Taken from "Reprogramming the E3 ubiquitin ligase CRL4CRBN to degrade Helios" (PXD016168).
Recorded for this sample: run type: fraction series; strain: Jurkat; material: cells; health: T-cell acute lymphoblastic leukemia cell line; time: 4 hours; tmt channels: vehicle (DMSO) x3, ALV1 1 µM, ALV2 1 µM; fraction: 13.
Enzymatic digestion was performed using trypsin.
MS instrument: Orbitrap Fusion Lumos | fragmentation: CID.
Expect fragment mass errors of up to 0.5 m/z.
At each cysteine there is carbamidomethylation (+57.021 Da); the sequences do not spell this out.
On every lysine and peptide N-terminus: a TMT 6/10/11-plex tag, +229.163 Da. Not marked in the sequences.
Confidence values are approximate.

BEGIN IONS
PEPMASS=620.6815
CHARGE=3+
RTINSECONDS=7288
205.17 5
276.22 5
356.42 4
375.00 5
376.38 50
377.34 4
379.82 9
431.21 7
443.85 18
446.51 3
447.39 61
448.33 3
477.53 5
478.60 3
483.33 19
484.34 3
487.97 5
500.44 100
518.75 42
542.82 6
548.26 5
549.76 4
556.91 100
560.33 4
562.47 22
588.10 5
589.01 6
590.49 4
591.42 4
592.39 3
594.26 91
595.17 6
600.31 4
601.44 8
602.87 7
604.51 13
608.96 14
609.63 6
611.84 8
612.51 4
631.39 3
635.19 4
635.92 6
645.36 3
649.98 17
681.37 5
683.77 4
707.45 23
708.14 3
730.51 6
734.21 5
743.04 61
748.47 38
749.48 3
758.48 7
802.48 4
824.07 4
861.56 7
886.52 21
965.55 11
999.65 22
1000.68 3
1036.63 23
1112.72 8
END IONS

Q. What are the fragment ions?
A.
376.38: y1
379.82: b5^2+
443.85: b6^2+
447.39: y2
448.33: y2 M+1
487.97: y7^2+
500.44: b7^2+
556.91: b8^2+
562.47: y3
601.44: y4-H2O
645.36: b4
649.98: b10^2+
707.45: b11^2+
748.47: y5
749.48: y5 M+1
758.48: b5
861.56: y6
886.52: b6
999.65: b7
1000.68: b7 M+1
1112.72: b8

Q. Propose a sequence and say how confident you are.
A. M(+15.99)GPNLQLIEGDAK, probability 99%

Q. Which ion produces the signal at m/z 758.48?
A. Ion: b5. m/z: 758.48. Corresponds to the first 5 residues (MGPNL), charge 1+.

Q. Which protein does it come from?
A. Conserved oligomeric Golgi complex subunit 4 (COG4, Q9H9E3), residues 80 to 92.

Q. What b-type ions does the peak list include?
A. b4, b5, b6, b7, b8, b10 and b11.